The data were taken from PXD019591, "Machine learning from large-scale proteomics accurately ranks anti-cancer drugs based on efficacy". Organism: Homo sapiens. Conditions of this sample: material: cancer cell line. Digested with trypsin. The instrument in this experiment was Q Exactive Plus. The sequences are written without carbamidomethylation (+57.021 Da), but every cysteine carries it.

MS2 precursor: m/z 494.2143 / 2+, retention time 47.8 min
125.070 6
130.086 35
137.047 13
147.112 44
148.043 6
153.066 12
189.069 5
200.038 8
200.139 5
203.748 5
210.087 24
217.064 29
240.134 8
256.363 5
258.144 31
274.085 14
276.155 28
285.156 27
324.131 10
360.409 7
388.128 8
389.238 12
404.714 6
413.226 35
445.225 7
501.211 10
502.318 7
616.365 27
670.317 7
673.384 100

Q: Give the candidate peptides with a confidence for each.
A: S(ph)M(ox)GNLLEK (very strong)

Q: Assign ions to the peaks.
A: 130.086: y1-NH3+ | 147.112: y1+ | 217.064: b2-H3PO4+ | 258.144: y2-H2O+ | 274.085: b3-H3PO4+ | 276.155: y2+ | 285.156: int GNL | 388.128: b4-H3PO4+ | 389.238: y3+ | 445.225: parent-H3PO4++ | 501.211: b5-H3PO4+ | 502.318: y4+ | 616.365: y5+ | 673.384: y6+

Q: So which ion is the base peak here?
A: The ion y6+ gives the peak at m/z 673.384; it corresponds to the last 6 residues (GNLLEK), charge 1+.

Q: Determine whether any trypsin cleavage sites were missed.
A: No site was missed.